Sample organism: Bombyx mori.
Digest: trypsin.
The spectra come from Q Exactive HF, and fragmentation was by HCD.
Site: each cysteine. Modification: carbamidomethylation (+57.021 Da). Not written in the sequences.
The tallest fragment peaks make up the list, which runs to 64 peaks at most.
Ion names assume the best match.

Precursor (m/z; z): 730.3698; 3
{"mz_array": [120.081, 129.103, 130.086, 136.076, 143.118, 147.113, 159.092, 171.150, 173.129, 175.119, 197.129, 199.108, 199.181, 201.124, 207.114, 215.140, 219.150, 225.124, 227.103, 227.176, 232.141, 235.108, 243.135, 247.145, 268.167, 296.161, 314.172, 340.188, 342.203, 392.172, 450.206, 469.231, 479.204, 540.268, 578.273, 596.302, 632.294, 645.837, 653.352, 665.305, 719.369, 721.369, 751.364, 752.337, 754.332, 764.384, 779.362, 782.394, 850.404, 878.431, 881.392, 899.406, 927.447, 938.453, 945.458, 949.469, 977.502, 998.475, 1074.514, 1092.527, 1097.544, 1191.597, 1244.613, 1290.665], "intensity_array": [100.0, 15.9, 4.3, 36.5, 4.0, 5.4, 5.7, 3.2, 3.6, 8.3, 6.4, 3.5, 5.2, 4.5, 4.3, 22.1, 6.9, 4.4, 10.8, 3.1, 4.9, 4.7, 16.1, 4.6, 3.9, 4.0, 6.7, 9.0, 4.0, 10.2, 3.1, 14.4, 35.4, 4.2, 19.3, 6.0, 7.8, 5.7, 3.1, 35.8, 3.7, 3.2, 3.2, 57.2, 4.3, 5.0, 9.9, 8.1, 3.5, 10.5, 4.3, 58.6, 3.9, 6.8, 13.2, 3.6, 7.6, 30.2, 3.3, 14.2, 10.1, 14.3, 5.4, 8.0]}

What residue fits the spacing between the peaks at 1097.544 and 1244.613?
The distance between the peaks is 147.069, which fits the residue mass of phenylalanine (F), 147.068.

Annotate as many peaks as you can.
- y1, 175.119
- y2, 232.141
- y3, 392.172
- y4, 479.204
- y5, 578.273
- y6, 665.305
- y7, 752.337
- y8, 899.406
- y8(2+), 450.206
- y9, 998.475
- y10, 1097.544
- y11, 1244.613
- y16(2+), 938.453
- b2, 243.135
- b3, 314.172
- b5, 540.268
- b6, 653.352
- b7, 782.394
- b8, 945.458
- b9, 1092.527
- b10, 1191.597
- b11, 1290.665
- y8-18, 881.392
- b2-18, 225.124
- b3-18, 296.161
- b7-18, 764.384
- b8-18, 927.447
- b9-18, 1074.514
- a2, 215.140
- internal-PE-28, 199.108
- internal-FS-28, 207.114
- internal-FV-28, 219.150
- internal-PE, 227.103
- internal-FS, 235.108
- internal-FV, 247.145
- internal-PEL, 340.188
- internal-PELE, 469.231
- internal-PELEY, 632.294
- internal-PELEYF, 779.362
- Imm-F, 120.081
- Imm-Y, 136.076

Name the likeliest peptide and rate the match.
ELAPELEYFVVFSSVSCGR [0.99]